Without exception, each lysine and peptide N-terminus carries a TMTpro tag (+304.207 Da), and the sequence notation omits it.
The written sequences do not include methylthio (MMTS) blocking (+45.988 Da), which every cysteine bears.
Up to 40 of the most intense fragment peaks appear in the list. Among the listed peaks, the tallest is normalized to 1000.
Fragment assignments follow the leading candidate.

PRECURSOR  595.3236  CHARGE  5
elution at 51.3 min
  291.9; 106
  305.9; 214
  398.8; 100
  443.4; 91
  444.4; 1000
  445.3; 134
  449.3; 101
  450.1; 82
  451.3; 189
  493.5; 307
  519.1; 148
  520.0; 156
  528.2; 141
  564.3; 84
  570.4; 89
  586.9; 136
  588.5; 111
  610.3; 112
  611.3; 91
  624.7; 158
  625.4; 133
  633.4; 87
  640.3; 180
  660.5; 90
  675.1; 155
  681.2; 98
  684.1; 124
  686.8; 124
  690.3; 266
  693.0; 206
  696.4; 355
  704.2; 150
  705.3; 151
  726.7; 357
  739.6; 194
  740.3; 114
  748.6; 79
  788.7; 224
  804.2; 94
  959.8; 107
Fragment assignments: 451.3 = y(1); 564.3 = y(2); 444.4 = y(5)++; 660.5 = y(9)++; 493.5 = y(11)+++; 804.2 = y(12)++; 959.8 = y(15)++; 640.3 = y(15)+++; 726.7 = y(18)+++; 610.3 = b(3); 305.9 = b(3)++; 398.8 = b(4)++; 449.3 = b(5)++; 528.2 = b(7)++; 633.4 = b(9)++; 684.1 = b(10)++; 748.6 = b(11)++; 696.4 = b(17)+++; 739.6 = y(11)++ or b(11)-H2O++
Top hit: APHWTSAPLTEASAHSHPPEIK
Posterior probability: 0.99
Modified residues: only the fixed ones | Mass error: +0.5 ppm | Matched intensity: 57% | Cleavages seen: 11 of 21 | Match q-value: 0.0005 | Species: Homo sapiens

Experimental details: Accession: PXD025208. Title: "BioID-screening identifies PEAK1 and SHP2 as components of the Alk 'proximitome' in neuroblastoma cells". The biological source of the sample is Homo sapiens. The sample: strain: neuroblastoma cell line expressing inducible ALK-BirA*; material: cells; extract: streptavidin pull-down of biotinylated proteins. Proteins were digested with trypsin. Instrument and fragmentation method: Orbitrap Fusion Lumos, CID. Fragment m/z values are accurate only to about 0.5.